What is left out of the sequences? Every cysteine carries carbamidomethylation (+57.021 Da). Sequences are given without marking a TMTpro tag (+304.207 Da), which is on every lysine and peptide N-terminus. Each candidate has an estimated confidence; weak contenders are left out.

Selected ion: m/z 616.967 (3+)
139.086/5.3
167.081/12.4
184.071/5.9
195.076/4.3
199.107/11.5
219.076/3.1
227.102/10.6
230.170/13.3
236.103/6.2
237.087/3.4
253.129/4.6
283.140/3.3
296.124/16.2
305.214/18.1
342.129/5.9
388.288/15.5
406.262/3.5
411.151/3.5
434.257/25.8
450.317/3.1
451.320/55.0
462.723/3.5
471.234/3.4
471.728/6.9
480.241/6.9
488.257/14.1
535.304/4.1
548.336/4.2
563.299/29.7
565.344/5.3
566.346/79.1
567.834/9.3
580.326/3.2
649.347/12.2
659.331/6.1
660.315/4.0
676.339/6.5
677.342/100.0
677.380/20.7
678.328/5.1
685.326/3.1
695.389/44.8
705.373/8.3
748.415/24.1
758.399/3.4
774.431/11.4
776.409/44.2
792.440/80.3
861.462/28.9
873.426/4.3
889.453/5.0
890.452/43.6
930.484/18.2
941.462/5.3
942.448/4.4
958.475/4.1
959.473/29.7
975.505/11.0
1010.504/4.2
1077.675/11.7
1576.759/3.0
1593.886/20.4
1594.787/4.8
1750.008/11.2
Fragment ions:
b3	677.342
y4	792.440
y2	566.346
y1	451.320
y3	695.389
b4	776.409
b5	890.452
b2	563.299
b6-H3PO4	959.473
y5-H3PO4	861.462
b1	434.257
a4	748.415
y3-H2O	677.380
whole tag	305.214
y6-H3PO4 2+	488.257
a3	649.347
int PE-CO	199.107
y4-H2O	774.431
y6-H3PO4	975.505
int PE	227.102
b3-H2O	659.331
int PED	342.129
b5-NH3	873.426
y2-H2O	548.336
a2	535.304
b3-NH3	660.315
a1	406.262
b4-H2O	758.399
Best match: EENVNS(ph)PEDK
Match probability: 0.99
Modified residues: phosphorylation on S6; Elemental formula: C62[13C]14H124N15[15N]4O31P; Explained intensity: 74%; Bonds covered: 9 of 9; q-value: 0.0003; Taxon: Mus musculus

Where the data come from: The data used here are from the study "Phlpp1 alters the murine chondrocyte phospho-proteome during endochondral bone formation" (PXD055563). Sample: Mus musculus. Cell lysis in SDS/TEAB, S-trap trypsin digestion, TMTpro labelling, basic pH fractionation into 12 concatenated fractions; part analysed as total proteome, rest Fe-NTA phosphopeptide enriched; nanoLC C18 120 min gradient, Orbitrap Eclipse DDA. Sample conditions: material: chondrocytes; extract: phosphopeptide enriched (Fe-NTA); fraction: 04. Proteolysis: trypsin.